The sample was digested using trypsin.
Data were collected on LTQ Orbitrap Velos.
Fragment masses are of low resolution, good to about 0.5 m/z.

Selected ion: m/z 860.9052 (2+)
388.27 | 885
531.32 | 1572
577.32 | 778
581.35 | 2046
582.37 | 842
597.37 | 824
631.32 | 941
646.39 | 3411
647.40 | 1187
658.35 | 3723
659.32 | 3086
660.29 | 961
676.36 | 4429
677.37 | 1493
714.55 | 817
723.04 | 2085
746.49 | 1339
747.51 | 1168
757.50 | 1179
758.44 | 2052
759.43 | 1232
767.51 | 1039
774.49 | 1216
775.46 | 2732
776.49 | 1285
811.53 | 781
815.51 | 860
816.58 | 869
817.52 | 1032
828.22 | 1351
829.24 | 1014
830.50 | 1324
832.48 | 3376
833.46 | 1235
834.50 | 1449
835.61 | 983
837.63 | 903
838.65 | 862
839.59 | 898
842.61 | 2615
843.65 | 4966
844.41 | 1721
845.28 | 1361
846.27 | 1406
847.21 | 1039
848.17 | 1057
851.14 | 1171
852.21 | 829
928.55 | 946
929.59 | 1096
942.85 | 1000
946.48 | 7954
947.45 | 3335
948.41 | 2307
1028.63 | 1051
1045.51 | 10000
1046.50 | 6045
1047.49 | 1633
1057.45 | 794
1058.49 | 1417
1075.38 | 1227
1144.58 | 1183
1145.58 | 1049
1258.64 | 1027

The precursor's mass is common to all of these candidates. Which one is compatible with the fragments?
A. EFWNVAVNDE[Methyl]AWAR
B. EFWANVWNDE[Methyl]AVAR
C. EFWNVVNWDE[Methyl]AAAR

Final answer: C, EFWNVVNWDE[Methyl]AAAR.

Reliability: 85%
What each peak is: 388.27 y4; 531.32 y5; 577.32 b4; 646.39 y6; 647.40 y6 isotope; 658.35 b5-H2O; 676.36 b5; 677.37 b5 isotope; 723.04 y12++; 757.50 b6-H2O; 758.44 b6-NH3; 759.43 b6-NH3 isotope; 775.46 b6; 776.49 b6 isotope; 832.48 y7; 833.46 y7 isotope; 946.48 y8; 947.45 y8 isotope; 1045.51 y9; 1046.50 y9 isotope; 1057.45 b8-H2O; 1058.49 b8-NH3; 1144.58 y10; 1145.58 y10 isotope; 1258.64 y11